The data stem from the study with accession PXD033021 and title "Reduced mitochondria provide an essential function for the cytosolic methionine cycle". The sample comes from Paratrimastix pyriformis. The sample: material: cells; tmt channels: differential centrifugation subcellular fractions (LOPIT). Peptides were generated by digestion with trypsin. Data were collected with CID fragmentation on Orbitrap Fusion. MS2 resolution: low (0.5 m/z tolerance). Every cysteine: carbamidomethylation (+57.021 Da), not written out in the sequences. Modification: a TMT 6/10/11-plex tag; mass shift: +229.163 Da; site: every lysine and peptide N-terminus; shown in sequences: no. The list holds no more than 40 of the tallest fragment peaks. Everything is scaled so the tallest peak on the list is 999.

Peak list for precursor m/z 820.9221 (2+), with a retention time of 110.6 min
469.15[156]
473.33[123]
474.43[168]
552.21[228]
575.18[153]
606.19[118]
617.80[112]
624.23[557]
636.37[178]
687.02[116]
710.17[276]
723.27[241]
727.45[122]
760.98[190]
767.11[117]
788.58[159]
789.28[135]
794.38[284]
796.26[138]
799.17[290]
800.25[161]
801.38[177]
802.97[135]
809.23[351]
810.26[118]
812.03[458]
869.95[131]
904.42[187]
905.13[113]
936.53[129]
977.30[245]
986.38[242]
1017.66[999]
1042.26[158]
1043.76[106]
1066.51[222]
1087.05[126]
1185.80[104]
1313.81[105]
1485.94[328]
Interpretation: LMTPTMLPAQGDH (0.99)
Calculated monoisotopic mass: 1639.8265 Da
Mass error: +1.9 ppm
Cleavages seen: 7 of 12
Protein: Histidine phosphatase family protein (PAPYR_1377, A0ABQ8USS7)
Protein positions: 199-211
Organism: Paratrimastix pyriformis
Stretches of unproven order: L1-M2, P4-M6, P8-A9, G11-D12
Explained peaks: 474.43: b2; 575.18: b3; 606.19: y6-H2O; 624.23: y6; 812.03: prec-H2O²⁺; 904.42: b6; 1017.66: b7; 1066.51: y10; 1185.80: b9; 1313.81: b10; 1485.94: b12